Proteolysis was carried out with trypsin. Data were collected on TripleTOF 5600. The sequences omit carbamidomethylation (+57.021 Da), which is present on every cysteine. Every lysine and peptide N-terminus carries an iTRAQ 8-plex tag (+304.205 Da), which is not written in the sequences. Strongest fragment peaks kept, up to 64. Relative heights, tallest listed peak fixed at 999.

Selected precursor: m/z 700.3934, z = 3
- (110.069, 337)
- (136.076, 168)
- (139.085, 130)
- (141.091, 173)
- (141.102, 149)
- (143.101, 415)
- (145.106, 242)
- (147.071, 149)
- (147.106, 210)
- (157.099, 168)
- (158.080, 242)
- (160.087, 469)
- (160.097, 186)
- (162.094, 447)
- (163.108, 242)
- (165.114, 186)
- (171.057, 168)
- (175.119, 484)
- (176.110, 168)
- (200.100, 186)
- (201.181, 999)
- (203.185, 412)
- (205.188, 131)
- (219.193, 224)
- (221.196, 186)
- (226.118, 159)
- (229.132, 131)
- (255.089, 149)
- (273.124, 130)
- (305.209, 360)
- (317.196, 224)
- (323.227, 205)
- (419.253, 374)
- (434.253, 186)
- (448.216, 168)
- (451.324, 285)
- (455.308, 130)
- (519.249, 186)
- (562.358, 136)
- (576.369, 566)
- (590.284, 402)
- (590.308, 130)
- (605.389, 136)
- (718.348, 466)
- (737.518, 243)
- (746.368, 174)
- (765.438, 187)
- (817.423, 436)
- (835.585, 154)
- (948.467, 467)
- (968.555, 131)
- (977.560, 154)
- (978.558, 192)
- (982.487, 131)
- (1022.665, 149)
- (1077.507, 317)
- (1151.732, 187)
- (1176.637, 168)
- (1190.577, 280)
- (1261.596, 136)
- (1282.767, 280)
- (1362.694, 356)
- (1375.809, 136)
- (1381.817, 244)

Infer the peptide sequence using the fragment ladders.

The precursor has m/z 700.3934 and charge 3+, which gives a neutral mass of 2098.158 Da.

y ladder as read from the C-terminus, with water plus a proton (19.018) as the base:
y1 175.119: +156.101 = R
y ion 448.216: +273.097 = a gap, perhaps C(+57.02) + L/I, or S + W
y ion 519.249: +71.033 = A
y ion 590.284: +71.035 = A
y ion 718.348: +128.064 = Q
y ion 817.423: +99.075 = V
y ion 948.467: +131.044 = M
y ion 1077.507: +129.040 = E
y ion 1190.577: +113.070 = L/I
y ion 1261.596: +71.019 = A
How far from the last y ion to MH+? 837.57 = a gap, perhaps K(+304.21) + T, after taking off the terminal +304.21

b series from the N-terminal end, starting value H+ (1.007):
b1 737.518: +736.511 = K(+304.21) with the terminal +304.21
b ion 1151.732: +414.214 = a gap, left open
b ion 1282.767: +131.035 = M
b ion 1381.817: +99.050 = V

Joining the ladders at b 737.518 and y 1261.596: 101.06 = T

Together the steps give KTALEMVQAA[273.097 Da]R, with each open stretch written as its mass. L stands for leucine or isoleucine, which have the same mass.

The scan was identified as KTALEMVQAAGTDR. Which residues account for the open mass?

GTD accounts for the 273.097 gap (calc. 273.096).
The whole peptide comes to 2098.167 Da, against 2098.158 measured.

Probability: 99%
Assignments:
576.369	b(5)++
175.119	y(1)
948.467	y(9)
718.348	y(7)
817.423	y(8)
590.284	y(6)
1362.694	y(13)
1077.507	y(10)
1190.577	y(11)
1282.767	b(6)
1381.817	b(7)
737.518	b(1)
1151.732	b(5)
519.249	y(5)
448.216	y(4)
1022.665	b(4)
1261.596	y(12)
273.124	y(2)-NH3
455.308	b(3)++